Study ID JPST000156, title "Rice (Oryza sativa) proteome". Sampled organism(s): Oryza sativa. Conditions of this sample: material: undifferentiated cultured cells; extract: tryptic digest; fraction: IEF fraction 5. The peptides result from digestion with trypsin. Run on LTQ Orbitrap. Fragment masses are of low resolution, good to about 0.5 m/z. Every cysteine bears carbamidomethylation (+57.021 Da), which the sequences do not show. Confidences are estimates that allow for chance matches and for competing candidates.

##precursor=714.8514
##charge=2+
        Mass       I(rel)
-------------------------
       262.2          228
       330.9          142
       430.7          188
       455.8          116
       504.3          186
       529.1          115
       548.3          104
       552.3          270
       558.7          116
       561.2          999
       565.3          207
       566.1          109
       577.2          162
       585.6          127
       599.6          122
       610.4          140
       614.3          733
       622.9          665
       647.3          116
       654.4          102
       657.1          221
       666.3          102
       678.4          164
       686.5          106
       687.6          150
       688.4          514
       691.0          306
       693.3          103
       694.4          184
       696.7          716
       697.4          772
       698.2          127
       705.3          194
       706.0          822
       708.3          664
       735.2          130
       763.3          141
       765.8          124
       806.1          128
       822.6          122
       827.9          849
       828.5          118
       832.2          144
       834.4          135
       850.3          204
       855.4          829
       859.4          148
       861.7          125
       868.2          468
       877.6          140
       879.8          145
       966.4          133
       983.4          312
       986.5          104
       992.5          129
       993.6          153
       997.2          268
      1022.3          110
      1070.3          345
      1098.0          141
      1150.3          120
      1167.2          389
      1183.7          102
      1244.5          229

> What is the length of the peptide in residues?
The peptide has 13 residues.

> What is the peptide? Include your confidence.
AISSSQFFGNQSR (near certain)

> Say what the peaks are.
262.2 → y2
504.3 → y4
561.2 → y5
622.9 → y11^2
706.0 → p-H2O^2
708.3 → y6
850.3 → b8-H2O
855.4 → y7
868.2 → b8
966.4 → y8-NH3
983.4 → y8
1022.3 → b10-NH3
1070.3 → y9
1244.5 → y11

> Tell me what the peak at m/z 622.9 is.
At m/z 622.9 the ion is y11^2, which denotes the last 11 residues (SSSQFFGNQSR), charge 2+.

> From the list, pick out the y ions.
y2, y4, y5, y6, y7, y8, y9 and y11.